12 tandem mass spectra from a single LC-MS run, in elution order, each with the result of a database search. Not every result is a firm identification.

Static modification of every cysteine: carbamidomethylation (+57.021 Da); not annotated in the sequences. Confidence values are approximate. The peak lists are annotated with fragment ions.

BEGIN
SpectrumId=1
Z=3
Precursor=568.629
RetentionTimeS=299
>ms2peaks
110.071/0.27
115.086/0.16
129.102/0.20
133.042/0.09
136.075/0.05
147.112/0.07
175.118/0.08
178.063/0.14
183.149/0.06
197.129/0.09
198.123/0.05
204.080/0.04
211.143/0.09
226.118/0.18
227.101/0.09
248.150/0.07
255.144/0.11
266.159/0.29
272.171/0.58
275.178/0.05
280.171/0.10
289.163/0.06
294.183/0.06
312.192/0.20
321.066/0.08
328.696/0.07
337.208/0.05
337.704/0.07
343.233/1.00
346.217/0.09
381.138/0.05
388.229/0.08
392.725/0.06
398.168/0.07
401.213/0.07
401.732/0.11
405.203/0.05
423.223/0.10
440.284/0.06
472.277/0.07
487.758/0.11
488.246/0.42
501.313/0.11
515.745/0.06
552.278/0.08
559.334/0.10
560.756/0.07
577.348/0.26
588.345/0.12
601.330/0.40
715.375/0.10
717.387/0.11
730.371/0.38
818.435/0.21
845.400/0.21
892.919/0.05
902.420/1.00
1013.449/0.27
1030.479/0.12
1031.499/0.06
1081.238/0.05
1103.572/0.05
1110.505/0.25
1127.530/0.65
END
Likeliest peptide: no confident match

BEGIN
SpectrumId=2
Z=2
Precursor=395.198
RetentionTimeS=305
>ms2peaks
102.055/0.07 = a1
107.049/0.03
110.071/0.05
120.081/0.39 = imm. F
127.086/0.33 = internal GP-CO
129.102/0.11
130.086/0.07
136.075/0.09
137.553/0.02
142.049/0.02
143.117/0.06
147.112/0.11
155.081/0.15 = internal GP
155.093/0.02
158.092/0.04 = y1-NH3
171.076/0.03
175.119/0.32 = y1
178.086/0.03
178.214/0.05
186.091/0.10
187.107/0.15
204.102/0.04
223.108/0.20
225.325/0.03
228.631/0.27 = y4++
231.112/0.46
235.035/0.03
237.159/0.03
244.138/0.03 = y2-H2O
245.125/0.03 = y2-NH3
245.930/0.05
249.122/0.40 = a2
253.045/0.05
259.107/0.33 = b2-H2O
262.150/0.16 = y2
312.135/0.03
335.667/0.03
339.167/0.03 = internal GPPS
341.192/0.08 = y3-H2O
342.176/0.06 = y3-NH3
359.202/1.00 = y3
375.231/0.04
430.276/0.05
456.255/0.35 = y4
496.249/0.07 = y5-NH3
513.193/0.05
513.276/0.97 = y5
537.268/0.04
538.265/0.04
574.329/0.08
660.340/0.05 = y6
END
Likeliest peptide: EFGPPSR
Probability: 0.99
Runners-up: none in contention

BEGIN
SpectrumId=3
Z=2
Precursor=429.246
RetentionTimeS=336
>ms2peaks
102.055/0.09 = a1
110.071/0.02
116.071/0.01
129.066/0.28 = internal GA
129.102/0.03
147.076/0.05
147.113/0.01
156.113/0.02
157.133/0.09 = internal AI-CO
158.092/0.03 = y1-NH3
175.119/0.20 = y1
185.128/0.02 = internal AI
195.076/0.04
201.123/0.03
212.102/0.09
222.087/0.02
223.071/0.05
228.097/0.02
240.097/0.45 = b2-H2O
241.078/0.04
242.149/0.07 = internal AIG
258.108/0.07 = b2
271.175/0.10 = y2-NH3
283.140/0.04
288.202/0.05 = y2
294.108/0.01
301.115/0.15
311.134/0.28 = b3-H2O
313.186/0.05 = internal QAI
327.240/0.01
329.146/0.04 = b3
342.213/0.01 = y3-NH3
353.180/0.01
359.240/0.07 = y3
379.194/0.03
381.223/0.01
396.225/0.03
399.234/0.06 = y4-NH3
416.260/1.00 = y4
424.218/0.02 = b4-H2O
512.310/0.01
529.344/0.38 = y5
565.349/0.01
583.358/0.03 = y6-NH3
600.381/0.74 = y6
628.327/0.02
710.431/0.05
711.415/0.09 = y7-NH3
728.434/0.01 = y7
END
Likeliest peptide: EQAIGAIR
Probability: 0.50
Runners-up: EQALGAIR (0.50)
These differ only by I and L, which have the same mass.

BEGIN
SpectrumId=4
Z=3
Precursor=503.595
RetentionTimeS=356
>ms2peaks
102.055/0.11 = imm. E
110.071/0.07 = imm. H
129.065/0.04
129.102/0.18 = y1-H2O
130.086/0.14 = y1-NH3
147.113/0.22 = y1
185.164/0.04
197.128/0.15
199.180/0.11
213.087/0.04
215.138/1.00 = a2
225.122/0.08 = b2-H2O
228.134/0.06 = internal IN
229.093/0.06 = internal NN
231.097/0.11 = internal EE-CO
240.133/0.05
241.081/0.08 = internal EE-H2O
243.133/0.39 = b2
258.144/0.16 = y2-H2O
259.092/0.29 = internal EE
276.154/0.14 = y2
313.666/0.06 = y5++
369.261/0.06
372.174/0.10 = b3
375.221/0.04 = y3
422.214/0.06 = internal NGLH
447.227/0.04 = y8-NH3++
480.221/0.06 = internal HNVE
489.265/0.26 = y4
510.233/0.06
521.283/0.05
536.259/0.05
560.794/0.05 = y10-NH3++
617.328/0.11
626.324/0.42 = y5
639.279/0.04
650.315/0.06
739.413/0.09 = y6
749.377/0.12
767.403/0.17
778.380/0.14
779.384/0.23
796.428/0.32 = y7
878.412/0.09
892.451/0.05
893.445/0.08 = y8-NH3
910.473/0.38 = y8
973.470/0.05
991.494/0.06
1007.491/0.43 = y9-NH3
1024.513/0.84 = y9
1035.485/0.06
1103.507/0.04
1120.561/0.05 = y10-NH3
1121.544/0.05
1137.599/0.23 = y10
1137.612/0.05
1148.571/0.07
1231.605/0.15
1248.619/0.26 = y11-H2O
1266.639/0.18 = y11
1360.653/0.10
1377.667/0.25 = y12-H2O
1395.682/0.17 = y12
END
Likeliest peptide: IEEINNGLHNVEK
Probability: 0.99
Runners-up: none in contention

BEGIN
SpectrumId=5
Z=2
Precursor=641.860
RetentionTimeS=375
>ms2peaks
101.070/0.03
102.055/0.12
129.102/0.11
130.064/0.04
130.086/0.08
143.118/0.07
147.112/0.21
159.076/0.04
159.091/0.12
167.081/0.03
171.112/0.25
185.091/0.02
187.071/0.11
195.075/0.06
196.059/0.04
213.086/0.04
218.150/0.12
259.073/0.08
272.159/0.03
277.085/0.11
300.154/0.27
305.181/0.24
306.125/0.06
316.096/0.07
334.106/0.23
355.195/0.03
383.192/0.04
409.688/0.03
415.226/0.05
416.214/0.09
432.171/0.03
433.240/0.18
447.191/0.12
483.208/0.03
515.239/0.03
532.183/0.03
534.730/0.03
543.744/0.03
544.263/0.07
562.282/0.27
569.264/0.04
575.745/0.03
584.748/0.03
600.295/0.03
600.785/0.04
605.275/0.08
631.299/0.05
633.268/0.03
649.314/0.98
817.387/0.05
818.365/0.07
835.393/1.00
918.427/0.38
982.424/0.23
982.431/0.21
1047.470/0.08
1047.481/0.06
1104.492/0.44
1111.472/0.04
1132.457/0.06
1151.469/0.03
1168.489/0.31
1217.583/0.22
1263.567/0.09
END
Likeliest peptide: unknown

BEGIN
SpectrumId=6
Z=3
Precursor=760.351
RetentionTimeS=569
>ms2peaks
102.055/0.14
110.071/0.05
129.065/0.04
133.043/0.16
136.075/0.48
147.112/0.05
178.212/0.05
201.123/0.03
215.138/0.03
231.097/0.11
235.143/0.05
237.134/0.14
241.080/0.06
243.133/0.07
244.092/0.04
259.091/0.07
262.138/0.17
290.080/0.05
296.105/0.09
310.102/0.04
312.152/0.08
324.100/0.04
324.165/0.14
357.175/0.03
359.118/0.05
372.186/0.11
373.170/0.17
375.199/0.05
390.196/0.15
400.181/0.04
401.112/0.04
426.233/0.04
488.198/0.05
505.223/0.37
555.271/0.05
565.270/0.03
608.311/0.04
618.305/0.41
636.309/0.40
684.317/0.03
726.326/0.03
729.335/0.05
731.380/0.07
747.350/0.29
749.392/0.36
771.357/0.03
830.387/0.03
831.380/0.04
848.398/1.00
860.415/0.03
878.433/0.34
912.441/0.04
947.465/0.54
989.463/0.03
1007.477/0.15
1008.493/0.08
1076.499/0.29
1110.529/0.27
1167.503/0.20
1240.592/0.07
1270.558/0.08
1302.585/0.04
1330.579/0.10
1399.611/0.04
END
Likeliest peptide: unknown

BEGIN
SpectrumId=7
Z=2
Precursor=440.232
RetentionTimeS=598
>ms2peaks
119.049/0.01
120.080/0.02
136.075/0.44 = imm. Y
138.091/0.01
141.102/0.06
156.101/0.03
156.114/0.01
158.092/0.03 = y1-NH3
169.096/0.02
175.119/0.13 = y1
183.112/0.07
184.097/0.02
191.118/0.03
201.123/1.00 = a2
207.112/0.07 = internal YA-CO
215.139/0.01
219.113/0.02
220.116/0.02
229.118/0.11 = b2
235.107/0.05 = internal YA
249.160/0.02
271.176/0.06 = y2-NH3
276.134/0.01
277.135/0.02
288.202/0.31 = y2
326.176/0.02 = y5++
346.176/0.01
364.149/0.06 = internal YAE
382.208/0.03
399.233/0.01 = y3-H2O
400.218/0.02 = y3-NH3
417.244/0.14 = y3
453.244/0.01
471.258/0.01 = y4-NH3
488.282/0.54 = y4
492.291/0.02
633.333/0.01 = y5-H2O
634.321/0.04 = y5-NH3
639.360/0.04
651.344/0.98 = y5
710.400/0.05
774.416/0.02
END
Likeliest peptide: DLYAELR
Probability: 0.85
Runners-up: none in contention

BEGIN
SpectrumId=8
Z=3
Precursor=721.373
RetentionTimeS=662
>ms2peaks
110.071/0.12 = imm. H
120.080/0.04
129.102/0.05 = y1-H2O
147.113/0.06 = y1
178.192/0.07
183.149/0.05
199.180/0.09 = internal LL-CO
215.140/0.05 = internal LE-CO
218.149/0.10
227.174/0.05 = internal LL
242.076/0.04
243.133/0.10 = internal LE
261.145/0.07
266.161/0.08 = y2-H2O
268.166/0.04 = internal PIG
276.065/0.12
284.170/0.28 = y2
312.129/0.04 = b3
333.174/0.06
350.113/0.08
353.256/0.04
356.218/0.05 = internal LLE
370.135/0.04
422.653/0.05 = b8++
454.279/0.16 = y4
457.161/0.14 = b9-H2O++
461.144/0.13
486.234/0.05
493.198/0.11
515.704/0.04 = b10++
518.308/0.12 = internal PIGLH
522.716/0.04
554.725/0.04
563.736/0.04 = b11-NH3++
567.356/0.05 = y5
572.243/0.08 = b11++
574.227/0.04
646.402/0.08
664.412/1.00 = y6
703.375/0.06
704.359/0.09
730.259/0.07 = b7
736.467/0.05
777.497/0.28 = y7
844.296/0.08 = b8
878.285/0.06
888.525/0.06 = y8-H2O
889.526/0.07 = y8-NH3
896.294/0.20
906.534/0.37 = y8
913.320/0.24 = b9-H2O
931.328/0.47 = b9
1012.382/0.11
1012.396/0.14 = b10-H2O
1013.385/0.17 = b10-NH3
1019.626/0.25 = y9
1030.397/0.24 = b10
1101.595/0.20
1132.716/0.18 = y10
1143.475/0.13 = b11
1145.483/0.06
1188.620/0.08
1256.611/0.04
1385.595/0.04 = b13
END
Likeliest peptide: SSHCGSNNSVLLELPIGLHK
Probability: 0.99
Runners-up: none in contention

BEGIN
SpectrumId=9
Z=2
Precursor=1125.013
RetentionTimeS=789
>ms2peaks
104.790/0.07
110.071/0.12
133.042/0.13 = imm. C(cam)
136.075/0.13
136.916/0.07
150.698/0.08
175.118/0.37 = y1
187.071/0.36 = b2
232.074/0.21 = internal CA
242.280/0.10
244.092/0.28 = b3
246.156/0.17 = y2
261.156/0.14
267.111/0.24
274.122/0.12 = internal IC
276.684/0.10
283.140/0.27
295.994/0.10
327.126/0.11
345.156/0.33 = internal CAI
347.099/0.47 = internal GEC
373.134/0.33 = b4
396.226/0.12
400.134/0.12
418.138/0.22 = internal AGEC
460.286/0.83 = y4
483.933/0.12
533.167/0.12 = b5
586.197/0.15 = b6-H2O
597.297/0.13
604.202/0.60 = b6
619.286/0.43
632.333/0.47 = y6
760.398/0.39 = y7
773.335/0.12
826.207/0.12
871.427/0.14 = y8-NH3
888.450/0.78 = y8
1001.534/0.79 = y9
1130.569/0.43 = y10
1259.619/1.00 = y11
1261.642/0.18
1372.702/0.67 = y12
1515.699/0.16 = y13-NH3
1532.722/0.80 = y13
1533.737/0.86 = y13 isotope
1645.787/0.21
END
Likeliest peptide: DAGECAICLEELQQGDTIAR
Probability: 0.99
Runners-up: none in contention

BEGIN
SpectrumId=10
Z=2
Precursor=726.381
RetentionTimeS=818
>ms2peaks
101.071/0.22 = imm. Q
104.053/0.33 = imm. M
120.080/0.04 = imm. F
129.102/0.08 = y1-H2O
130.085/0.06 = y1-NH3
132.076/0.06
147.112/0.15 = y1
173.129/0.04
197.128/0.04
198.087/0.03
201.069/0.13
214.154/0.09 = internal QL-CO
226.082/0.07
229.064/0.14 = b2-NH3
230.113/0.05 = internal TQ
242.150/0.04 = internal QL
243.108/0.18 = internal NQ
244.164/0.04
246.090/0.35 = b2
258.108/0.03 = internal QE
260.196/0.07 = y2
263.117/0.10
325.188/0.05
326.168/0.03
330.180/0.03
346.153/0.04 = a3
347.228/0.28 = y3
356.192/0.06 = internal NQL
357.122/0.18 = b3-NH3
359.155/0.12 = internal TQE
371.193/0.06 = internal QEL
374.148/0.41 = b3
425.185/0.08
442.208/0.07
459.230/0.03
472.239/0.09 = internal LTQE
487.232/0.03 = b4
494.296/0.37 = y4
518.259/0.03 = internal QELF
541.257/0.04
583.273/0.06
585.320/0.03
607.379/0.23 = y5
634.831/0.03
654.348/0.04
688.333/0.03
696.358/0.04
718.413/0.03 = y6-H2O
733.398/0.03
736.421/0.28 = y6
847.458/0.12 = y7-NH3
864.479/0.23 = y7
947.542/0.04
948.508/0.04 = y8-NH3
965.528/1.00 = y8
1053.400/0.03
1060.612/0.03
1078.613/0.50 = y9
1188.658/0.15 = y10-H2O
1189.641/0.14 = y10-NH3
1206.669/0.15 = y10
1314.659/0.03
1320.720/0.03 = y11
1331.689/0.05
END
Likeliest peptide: MNQLTQELFSLK
Probability: 0.99
Runners-up: none in contention

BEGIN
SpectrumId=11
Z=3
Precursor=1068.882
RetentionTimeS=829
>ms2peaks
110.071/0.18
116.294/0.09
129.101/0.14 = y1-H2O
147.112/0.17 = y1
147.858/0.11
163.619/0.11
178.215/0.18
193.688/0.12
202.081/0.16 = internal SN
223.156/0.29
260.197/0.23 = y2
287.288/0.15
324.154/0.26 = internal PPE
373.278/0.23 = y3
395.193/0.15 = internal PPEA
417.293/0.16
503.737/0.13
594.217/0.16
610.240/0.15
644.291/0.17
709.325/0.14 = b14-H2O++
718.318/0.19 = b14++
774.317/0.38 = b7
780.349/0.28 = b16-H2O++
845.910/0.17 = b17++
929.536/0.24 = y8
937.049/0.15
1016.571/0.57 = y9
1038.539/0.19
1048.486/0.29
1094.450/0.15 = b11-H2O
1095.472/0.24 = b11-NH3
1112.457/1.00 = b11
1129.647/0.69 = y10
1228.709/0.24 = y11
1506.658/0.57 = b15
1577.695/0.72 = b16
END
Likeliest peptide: DSNM[Oxidation]GPRPPGSPPEAALSAQVLSNSNQLLLK
Probability: 0.90
Runners-up: none in contention

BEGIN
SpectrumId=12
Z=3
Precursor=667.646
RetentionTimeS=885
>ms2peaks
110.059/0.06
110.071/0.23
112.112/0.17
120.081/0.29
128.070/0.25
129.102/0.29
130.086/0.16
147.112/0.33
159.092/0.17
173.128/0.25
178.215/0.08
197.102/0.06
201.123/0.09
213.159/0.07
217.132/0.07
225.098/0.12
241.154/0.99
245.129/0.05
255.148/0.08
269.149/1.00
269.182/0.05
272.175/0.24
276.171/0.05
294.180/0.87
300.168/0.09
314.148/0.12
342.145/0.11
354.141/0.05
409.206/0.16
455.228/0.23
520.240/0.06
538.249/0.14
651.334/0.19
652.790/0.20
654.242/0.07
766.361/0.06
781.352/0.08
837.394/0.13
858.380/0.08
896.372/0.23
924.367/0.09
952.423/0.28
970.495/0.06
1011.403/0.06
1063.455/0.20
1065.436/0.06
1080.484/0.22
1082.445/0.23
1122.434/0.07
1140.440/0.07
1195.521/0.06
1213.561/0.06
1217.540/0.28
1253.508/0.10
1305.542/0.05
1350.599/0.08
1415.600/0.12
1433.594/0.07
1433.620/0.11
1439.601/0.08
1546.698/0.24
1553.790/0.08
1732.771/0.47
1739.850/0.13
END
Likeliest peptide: no confident match

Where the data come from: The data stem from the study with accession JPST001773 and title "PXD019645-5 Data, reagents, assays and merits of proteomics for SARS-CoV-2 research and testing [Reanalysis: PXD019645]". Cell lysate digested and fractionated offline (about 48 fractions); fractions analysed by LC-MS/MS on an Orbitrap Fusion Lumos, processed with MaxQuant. The digest was prepared with trypsin. Mass spectrometer: Orbitrap Fusion Lumos.